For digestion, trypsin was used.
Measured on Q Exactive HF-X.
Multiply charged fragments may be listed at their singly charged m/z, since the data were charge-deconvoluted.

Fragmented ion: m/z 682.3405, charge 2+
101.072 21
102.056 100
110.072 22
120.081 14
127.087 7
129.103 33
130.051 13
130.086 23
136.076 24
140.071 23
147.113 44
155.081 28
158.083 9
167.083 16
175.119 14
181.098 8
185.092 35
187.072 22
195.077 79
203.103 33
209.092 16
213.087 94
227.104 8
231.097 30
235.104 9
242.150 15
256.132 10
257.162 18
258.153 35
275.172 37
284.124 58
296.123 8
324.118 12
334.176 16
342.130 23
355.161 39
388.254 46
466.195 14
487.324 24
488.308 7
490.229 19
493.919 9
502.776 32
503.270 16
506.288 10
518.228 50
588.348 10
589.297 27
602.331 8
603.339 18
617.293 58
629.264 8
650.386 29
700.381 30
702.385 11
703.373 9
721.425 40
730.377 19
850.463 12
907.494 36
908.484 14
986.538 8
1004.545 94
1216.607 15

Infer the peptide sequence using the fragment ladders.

In neutral form, the 2+ precursor at m/z 682.3405 has a mass of 1362.666 Da.

y series from the C-terminal end, starting value H2O + H+ (19.018):
y1 147.113: +128.095 = K
y2 275.172: +128.059 = Q
y3 388.254: +113.082 = L/I
y4 487.324: +99.070 = V
y5 650.386: +163.062 = Y
y6 721.425: +71.039 = A
y7 850.463: +129.038 = E
y8 907.494: +57.031 = G
y9 1004.545: +97.051 = P
Going from the last y ion to the whole peptide (MH+): 359.13 = residues left unassigned

Reading, N- to C-terminus: [359.13 Da]PGEAYVLQK (unresolved stretches are given as masses). Read L as L or I.

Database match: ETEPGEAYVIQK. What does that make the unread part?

Gap 359.13 -> ETE (359.133)
Total: 1362.667 Da calculated, 1362.666 Da from the precursor.

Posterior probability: 99%
Fragment assignments:
mz,ion
147.113,y1
275.172,y2
388.254,y3
487.324,y4
650.386,y5
721.425,y6
850.463,y7
907.494,y8
1004.545,y9
502.776,y9^2
231.097,b2
129.103,y1-H2O
130.086,y1-NH3
257.162,y2-H2O
986.538,y9-H2O
1216.607,y11-H2O
213.087,b2-H2O
342.130,b3-H2O
102.056,a1
203.103,a2
127.087,int. PG-CO
155.081,int. PG
187.072,int. GE
209.092,int. EP-H2O
227.104,int. EP
242.150,int. IQ
284.124,int. EPG
334.176,int. AYV
355.161,int. PGEA
518.228,int. PGEAY
617.293,int. PGEAYV
101.072,immonium Q
136.076,immonium Y